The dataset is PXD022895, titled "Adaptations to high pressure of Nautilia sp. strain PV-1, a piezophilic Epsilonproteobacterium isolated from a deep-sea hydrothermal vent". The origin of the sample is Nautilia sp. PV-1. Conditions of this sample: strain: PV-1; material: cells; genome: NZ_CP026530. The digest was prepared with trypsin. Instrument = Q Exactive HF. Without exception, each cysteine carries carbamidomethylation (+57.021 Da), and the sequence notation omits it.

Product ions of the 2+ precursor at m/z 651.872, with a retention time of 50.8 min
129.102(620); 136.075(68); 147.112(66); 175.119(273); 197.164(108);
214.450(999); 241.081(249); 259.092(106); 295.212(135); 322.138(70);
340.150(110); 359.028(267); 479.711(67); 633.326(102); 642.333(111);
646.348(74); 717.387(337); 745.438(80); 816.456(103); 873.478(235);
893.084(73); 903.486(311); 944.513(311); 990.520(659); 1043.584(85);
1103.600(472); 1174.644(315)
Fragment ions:
175.119 → y1 +R
646.348 → y5
717.387 → y6 +A
816.456 → y7 +V
903.486 → y8 +S
990.520 → y9 +S
1103.600 → y10 +I
1174.644 → y11 +A
295.212 → b3-H2O
Candidates:
  KAISSVAEQTIR (prob. 99%)
Calculated mass: 1301.7303 Da | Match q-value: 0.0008 | Protein: histidine kinase (NAMH_0362, B9L827) | Residues: 292-303 | Observed mass: 1301.729 Da